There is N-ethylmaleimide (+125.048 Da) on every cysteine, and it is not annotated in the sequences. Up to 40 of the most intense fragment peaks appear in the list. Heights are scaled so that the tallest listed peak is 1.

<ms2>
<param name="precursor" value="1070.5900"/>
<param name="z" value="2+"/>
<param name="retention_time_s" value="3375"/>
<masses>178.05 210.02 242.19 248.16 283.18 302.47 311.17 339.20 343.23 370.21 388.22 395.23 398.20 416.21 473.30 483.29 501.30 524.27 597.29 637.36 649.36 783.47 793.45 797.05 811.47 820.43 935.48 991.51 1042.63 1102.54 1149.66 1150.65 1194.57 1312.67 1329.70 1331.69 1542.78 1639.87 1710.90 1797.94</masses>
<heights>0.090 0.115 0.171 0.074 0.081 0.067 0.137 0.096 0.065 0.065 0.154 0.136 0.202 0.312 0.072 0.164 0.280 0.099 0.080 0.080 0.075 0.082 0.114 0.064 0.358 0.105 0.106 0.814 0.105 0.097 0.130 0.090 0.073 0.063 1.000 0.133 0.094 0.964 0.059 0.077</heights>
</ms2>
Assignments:
m/z 242.19: b2
m/z 248.16: y2
m/z 311.17: PGGV internal
m/z 339.20: PLQ internal
m/z 343.23: b3
m/z 388.22: KTSA internal
m/z 395.23: y3
m/z 473.30: a5
m/z 483.29: b5-H2O
m/z 501.30: b5
m/z 524.27: y4
m/z 597.29: PQELE internal
m/z 637.36: y5
m/z 783.47: a9
m/z 793.45: b9-H2O
m/z 811.47: b9
m/z 820.43: y15^2
m/z 991.51: y8
m/z 1102.54: y9-NH3
m/z 1149.66: b12
m/z 1312.67: y11-NH3
m/z 1329.70: y11
m/z 1639.87: y15
m/z 1710.90: y16
m/z 1797.94: y17
Proposed peptide: LKTSAPGGVPLQPQELEFTK, almost certain, 99%
Monoisotopic mass: 2139.1576 Da; Precursor mass error: +3.7 ppm; Matched intensity: 77%; Bond coverage: 10 of 19; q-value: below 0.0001; Organism: Rattus norvegicus; Neutral mass: 2139.165 Da; Order taken from the database: L1-K2, P6-V9, P10-Q12, P13-E15, T19-K20

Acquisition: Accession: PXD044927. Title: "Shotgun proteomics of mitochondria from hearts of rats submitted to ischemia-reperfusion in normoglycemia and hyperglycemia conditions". Species sampled: Rattus norvegicus. Conditions of this sample: material: cardiac mitochondria; treatment: ex vivo ischemia-reperfusion; medium: hyperglycemic Krebs-Henseleit buffer. The protease used was trypsin. Measured on Q Exactive HF.